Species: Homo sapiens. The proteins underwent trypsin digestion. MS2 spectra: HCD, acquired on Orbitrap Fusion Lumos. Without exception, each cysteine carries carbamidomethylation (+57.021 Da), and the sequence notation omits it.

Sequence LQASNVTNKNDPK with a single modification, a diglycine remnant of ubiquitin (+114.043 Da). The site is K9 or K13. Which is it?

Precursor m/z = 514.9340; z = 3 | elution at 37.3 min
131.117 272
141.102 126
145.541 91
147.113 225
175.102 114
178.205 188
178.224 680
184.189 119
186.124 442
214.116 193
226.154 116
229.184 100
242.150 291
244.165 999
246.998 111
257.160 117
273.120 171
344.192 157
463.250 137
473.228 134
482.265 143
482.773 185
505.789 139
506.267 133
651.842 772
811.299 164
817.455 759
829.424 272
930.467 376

The signal assigned to y1 at 147.113 and y2 at 244.165 is compatible with K9 and not with K13. Site: K9. Peptide: LQASNVTNK[+114.0429]NDPK.

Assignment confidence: almost certain
Peak identities: 147.113 [y1]; 244.165 [y2]; 473.228 [y4]; 829.424 [y6]; 930.467 [y7]; 242.150 [b2]; 226.154 [y2-H2O]; 506.267 [y8-H2O++]; 273.120 [internal ASN]